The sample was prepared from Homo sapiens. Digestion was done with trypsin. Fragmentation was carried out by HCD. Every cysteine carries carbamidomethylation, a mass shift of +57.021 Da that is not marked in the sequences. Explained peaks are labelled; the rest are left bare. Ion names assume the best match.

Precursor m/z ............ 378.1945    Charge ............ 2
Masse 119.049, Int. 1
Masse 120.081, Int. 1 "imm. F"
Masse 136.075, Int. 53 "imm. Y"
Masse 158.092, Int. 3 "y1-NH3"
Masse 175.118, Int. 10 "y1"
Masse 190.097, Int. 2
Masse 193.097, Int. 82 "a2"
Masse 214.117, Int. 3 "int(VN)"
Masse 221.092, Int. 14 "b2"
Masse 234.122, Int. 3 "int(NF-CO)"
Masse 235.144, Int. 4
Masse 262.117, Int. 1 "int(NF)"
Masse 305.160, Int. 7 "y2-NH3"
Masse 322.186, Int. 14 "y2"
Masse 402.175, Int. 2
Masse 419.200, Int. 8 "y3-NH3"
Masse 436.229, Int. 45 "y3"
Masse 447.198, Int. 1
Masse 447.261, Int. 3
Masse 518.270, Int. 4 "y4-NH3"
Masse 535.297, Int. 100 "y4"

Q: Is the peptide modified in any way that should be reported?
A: Modifications to report: none.

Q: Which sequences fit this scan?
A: GYVNFR
Certainty: 0.95

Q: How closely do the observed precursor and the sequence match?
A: m/z calculated: 378.1954. Resulting error: -2.3 ppm.

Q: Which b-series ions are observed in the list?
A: b2.